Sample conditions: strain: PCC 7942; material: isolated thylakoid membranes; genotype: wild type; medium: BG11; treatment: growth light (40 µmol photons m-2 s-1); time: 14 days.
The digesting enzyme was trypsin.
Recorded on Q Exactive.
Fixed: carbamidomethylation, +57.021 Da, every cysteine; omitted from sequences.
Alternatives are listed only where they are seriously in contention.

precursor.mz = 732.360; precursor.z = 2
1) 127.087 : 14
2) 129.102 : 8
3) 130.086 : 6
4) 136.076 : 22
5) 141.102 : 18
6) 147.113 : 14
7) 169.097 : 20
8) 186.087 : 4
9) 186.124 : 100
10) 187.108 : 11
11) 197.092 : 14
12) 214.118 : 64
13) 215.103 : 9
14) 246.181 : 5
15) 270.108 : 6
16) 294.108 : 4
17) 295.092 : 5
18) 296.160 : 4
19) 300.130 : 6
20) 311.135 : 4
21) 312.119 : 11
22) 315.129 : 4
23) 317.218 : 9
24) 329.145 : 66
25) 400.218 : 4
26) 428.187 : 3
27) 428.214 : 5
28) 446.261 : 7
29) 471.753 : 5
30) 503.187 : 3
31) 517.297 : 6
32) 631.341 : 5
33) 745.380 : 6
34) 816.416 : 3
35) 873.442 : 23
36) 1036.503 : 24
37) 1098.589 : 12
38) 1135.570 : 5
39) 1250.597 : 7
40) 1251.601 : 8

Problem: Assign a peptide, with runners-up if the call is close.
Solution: NVDVYGANNAEAVK
Est. probability: 0.99

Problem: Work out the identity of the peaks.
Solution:
y1: 147.113
y2: 246.181
y3: 317.218
y4: 446.261
y5: 517.297
y6: 631.341
y7: 745.380
y8: 816.416
y9: 873.442
y10: 1036.503
y11: 1135.570
y12: 1250.597
b2: 214.118
b3: 329.145
b4: 428.214
y1-H2O: 129.102
y1-NH3: 130.086
b2-NH3: 197.092
b3-H2O: 311.135
b3-NH3: 312.119
a2: 186.124
a4: 400.218
int. AN: 186.087
int. VD-CO: 187.108
int. VD: 215.103
int. ANN: 300.130
int. NAE: 315.129
imm(Y): 136.076
y12 13C: 1251.601

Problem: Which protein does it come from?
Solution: Iron transport system substrate-binding protein (Synpcc7942_1409, Q31ND0), residues 319 to 332.

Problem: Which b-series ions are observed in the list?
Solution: b2, b3 and b4.